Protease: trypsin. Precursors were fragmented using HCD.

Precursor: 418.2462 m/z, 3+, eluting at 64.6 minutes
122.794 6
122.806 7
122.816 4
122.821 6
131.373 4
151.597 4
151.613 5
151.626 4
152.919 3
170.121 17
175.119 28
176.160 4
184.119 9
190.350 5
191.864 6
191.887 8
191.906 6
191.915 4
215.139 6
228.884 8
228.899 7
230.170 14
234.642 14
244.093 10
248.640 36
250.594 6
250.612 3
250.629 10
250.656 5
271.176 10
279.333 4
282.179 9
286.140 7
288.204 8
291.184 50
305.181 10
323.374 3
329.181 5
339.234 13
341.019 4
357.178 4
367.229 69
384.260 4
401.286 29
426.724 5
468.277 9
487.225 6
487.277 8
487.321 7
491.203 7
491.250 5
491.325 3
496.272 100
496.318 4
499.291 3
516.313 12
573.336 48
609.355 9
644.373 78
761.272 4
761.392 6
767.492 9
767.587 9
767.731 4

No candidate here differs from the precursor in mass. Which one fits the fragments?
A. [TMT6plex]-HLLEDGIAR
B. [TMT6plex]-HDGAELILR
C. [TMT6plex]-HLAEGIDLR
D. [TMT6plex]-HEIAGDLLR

The answer is D. Totals of matched b and y ions: 3 for A, 6 for B, 6 for C and 13 for D.

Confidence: 99%
What each peak is:
ion	m/z
y1	175.119
y2	288.204
y3	401.286
y4	516.313
y5	573.336
y6	644.373
b1	367.229
b1(2+)	184.119
b2	496.272
b2(2+)	248.640
b3	609.355
b3(2+)	305.181
b6(2+)	426.724
y2-NH3	271.176
y3-NH3	384.260
y4-NH3	499.291
a1	339.234
a2	468.277
AGD internal	244.093
GDL internal	286.140
IAGD internal	357.178
intact tag	230.170